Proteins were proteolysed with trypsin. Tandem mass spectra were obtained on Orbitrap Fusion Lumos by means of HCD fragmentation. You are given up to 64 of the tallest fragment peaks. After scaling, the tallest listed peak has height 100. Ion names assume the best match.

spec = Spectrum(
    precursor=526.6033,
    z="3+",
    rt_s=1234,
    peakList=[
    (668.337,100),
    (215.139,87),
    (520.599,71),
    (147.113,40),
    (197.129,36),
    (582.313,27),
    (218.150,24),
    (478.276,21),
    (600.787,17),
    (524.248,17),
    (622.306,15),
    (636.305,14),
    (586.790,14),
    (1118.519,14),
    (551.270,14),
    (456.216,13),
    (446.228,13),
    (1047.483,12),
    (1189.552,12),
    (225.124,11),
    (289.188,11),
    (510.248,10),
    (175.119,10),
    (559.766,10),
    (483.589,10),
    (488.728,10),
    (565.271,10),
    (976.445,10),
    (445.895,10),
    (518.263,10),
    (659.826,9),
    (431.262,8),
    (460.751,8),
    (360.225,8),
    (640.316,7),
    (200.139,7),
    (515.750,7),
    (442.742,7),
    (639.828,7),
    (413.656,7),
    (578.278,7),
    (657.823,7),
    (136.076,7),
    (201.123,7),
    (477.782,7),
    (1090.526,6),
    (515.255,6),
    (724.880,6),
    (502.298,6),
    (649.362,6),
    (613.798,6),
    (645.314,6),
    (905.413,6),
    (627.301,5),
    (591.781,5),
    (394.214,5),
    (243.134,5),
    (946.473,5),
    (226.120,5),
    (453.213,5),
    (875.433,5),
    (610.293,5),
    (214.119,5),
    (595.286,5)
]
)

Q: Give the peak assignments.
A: y1 at 147.11 | y2 at 218.15 | y3 at 289.19 | y4 at 360.23 | y5 at 431.26 | y6 at 502.30 | y7 at 649.36 | y9^2 at 460.75 | y10^2 at 518.26 | y11^2 at 582.31 | y12^2 at 639.83 | y13^2 at 668.34 | y13^3 at 445.90 | y14^2 at 724.88 | y14^3 at 483.59 | b2 at 243.13 | b12^2 at 645.31 | y2-H2O at 200.14 | y2-NH3 at 201.12 | y13-NH3^2 at 659.83 | b2-H2O at 225.12 | b8-H2O^2 at 456.22 | b10-H2O^2 at 565.27 | b11-H2O^2 at 600.79 | b12-H2O^2 at 636.31 | a2 at 215.14 | prec-H2O^3 at 520.60 | internal AAA at 214.12 | internal DKDR at 515.26 | y13^3 13C at 446.23

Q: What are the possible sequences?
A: EIGDKDRDFAAAAAK [99%]